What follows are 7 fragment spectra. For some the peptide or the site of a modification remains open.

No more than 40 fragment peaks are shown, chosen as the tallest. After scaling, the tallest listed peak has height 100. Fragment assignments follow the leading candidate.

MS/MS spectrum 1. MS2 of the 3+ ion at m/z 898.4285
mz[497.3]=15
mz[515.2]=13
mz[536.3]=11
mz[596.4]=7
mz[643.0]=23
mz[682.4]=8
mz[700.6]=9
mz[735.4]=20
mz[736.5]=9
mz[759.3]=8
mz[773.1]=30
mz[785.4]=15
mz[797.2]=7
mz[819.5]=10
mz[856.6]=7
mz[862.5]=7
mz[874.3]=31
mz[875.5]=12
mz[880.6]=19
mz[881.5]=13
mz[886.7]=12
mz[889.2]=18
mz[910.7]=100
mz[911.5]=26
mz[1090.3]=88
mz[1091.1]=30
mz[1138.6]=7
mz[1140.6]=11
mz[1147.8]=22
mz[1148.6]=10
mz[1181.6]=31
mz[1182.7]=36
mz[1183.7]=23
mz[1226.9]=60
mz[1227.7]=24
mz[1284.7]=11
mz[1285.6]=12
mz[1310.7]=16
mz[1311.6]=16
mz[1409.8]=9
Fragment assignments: 682.4 (y6), 797.2 (y7 +D), 1284.7 (y11), 643.0 (y11^2), 700.6 (y12^2 +D), 1090.3 (y19^2), 1147.8 (y20^2 +D), 1182.7 (y21^2 +A), 1226.9 (y22^2 +S), 515.2 (b5), 759.3 (b7 +PF), 874.3 (b8 +D), 1181.6 (b11 +PPL), 1409.8 (b13 +ID), 1138.6 (y20-18^2), 497.3 (b5-18), 856.6 (b8-18), 910.7 (y16^2 or y8), 875.5 (b8 13C)
Match: LQSADPFDPPLIDPNYLDHPDDAK (99%)
Elemental formula: C121H177N29O41; Monoisotopic mass: 2692.2657 Da

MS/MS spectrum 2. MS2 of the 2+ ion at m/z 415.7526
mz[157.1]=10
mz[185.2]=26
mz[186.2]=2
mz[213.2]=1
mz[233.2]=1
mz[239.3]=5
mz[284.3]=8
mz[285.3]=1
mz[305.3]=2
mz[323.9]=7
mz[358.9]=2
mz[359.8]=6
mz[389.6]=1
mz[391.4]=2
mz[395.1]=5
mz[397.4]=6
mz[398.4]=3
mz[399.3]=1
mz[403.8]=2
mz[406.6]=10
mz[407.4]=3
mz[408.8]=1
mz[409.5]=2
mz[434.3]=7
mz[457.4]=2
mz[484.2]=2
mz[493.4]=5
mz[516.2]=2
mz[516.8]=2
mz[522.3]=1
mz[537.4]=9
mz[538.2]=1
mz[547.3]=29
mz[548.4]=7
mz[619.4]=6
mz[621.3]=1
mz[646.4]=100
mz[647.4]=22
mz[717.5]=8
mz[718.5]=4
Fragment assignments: 434.3 (y4), 547.3 (y5 +I), 646.4 (y6 +V), 323.9 (y6^2), 717.5 (y7 +A), 185.2 (b2 +LA), 284.3 (b3 +V), 397.4 (b4 +I), 157.1 (a2), 406.6 (precursor-18^2), 548.4 (y5 13C), 647.4 (y6 13C), 718.5 (y7 13C)
Match: LAVIEASK (90%); IAVLEASK (5%)
Elemental formula: C37H67N9O12; Monoisotopic mass: 829.4909 Da

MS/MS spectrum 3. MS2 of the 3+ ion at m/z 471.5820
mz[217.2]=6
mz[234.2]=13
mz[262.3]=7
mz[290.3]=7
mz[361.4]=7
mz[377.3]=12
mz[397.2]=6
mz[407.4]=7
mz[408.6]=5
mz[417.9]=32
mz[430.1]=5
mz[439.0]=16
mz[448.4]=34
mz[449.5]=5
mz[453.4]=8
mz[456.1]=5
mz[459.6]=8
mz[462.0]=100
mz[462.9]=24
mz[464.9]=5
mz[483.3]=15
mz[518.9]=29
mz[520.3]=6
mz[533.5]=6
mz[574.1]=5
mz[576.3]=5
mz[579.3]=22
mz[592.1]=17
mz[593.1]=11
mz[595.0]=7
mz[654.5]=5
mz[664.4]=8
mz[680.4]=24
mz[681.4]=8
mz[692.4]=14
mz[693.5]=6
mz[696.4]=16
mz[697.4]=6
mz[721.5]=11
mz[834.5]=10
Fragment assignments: 262.3 (y2 +SR), 377.3 (y3 +D), 448.4 (y4 +A), 579.3 (y5 +M), 692.4 (y6 +L), 664.4 (b7), 721.5 (b8 +G), 361.4 (b8^2), 834.5 (b9 +L), 417.9 (b9^2), 483.3 (b10^2 +M), 518.9 (b11^2 +A), 576.3 (b12^2 +D), 449.5 (y4 13C), 693.5 (y6 13C)
Match: HIGIATAGLMADSR (99%)
Elemental formula: C59H101N19O19S; Monoisotopic mass: 1411.7242 Da

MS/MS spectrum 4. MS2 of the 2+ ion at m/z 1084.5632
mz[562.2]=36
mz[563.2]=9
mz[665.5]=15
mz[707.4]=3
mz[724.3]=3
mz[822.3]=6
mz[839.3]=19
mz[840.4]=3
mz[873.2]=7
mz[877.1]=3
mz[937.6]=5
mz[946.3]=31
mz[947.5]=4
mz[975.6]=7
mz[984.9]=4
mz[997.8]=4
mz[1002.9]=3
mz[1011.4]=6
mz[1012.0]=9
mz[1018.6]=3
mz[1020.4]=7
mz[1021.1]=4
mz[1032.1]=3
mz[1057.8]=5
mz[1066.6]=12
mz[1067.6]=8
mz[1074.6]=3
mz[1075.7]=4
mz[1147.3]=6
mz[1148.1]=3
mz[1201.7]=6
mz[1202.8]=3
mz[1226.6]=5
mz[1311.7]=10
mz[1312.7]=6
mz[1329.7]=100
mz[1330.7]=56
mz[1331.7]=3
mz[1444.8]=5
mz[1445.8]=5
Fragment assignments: 975.6 (y8), 1074.6 (y9 +V), 1329.7 (y12 +PGT), 665.5 (y12^2), 1444.8 (y13 +D), 946.3 (y17^2), 724.3 (b6), 839.3 (b7 +D), 1311.7 (y12-18), 707.4 (b6-17), 822.3 (b7-17), 1066.6 (a10), 1075.7 (precursor-18^2), 840.4 (b7 13C), 1330.7 (y12 13C), 1445.8 (y13 13C)
Match: NYPSYVDPGTVPRPEIVHK (90%)
Elemental formula: C99H150N26O29; Monoisotopic mass: 2167.1062 Da

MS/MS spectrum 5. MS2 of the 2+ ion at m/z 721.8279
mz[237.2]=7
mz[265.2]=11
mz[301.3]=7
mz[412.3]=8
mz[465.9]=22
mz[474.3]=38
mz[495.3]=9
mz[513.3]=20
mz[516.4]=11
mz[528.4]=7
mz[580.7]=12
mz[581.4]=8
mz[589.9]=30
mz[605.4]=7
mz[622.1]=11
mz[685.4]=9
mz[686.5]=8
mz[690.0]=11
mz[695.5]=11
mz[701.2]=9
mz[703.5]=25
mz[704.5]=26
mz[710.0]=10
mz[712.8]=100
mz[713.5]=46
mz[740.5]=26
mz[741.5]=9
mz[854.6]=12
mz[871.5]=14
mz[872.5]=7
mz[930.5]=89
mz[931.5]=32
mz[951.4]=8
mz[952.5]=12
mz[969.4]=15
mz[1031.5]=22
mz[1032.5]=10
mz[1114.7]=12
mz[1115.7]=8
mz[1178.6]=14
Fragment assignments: 474.3 (y4), 605.4 (y5 +M), 930.5 (y8 +PNN), 465.9 (y8^2), 1031.5 (y9 +T), 516.4 (y9^2), 1178.6 (y10 +F), 589.9 (y10^2), 265.2 (b2 +TY), 412.3 (b3 +F), 513.3 (b4 +T), 969.4 (b8), 495.3 (b4-18), 951.4 (b8-18), 952.5 (b8-17), 237.2 (a2), 712.8 (precursor-18^2), 931.5 (y8 13C), 1032.5 (y9 13C)
Match: TYFTPNNMPAMR (90%)
Elemental formula: C63H95N17O18S2; Monoisotopic mass: 1441.6482 Da

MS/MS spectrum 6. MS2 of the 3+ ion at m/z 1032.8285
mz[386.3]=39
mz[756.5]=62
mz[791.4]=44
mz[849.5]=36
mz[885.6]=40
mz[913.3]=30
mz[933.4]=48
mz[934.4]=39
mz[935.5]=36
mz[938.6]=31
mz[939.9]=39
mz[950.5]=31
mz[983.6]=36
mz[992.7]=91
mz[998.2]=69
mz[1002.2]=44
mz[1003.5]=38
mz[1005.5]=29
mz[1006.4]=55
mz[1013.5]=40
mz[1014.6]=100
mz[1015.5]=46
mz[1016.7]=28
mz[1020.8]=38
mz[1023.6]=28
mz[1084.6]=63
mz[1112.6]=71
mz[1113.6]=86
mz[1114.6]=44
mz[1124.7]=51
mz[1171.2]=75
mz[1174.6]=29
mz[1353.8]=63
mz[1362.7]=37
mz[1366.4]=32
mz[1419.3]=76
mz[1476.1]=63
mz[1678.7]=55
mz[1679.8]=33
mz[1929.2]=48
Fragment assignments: 756.5 (y7), 885.6 (y8 +E), 1013.5 (y9 +Q), 1084.6 (y10 +A), 1124.7 (y22^2), 1366.4 (y27^2), 849.5 (b8), 1171.2 (b23^2), 1362.7 (b27^2), 1419.3 (b28^2 +I), 1476.1 (b29^2 +L), 998.2 (b20-18^2), 1353.8 (b27-18^2)
Match: SFMGPVMVGSSQGGM(ox)SIEDVAQENPTAILK (55%)

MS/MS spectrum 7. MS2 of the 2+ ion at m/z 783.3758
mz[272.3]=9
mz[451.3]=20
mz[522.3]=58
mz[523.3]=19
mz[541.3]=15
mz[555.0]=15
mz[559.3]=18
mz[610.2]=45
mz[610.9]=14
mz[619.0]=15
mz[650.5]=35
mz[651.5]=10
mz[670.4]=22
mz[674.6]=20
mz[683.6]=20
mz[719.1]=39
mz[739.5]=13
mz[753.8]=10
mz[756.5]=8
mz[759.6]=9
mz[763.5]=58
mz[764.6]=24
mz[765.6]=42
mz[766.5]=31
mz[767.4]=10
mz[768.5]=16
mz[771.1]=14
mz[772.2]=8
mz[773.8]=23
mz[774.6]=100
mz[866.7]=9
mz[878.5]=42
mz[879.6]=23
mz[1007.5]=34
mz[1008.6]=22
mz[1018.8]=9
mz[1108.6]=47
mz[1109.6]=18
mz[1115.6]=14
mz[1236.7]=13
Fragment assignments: 451.3 (y3 +FER), 522.3 (y4 +A), 650.5 (y5 +K), 763.5 (y6 +L), 878.5 (y7 +D), 1007.5 (y8 +E), 1108.6 (y9 +T), 555.0 (y9^2), 1236.7 (y10 +Q), 619.0 (y10^2), 683.6 (y11^2 +E), 719.1 (y12^2 +A), 559.3 (b5), 1115.6 (b10), 674.6 (y11-18^2), 541.3 (b5-18), 774.6 (precursor-18^2), 523.3 (y4 13C), 651.5 (y5 13C), 764.6 (y6 13C), 879.6 (y7 13C), 1008.6 (y8 13C), 1109.6 (y9 13C)
Match: (ac)-SAEQTEDLKAFER (99%)
Elemental formula: C66H104N18O26; Monoisotopic mass: 1564.7369 Da

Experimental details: The sample was sourced from Magallana gigas. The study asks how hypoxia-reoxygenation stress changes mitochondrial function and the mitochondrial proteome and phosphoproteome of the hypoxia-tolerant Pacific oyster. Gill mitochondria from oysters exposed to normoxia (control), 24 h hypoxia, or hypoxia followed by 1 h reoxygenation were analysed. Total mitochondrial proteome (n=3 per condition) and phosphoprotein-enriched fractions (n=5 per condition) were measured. Recorded for this sample: material: gill mitochondria; extract: phosphoprotein-enriched mitochondrial proteins. Protein cleavage by trypsin. Fragment m/z values are accurate only to about 0.5.